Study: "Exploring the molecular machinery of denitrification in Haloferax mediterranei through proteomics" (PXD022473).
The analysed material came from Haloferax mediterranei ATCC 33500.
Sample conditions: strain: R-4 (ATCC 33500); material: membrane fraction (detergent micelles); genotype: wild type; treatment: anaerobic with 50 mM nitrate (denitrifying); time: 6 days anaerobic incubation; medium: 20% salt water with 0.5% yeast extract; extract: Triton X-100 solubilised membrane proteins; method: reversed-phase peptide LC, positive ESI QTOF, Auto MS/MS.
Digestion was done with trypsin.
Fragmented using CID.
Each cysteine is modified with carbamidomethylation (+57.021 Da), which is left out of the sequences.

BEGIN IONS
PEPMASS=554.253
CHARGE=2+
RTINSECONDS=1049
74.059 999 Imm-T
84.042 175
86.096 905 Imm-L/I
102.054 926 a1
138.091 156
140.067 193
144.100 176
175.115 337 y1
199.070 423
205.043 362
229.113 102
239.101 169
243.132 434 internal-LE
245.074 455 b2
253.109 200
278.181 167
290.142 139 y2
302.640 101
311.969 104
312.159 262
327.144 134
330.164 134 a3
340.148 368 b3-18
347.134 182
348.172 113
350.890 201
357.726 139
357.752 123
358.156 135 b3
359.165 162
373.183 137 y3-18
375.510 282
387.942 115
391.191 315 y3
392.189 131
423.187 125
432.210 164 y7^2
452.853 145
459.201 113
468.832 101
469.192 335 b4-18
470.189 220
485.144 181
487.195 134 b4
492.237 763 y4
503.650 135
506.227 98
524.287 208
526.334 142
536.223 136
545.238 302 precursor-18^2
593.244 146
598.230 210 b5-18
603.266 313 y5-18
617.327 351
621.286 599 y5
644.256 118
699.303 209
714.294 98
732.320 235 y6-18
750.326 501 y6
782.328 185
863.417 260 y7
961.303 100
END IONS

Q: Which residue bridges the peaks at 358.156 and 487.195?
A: Peak-to-peak difference 129.039; matches glutamate (E), residue mass 129.043.

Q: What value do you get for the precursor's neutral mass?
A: 1106.491 Da. Working: subtract the proton mass 1.00728 from the m/z, then multiply by 2.

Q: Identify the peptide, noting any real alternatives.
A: EDLEETTDR 90%

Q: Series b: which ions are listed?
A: b2, b3 and b4.

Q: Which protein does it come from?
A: Endoglucanase (frvX, I3R2Q9), residues 30 to 38.

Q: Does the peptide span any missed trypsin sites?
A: Count: 0.

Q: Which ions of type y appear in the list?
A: y1, y2, y3, y4, y5, y6 and y7.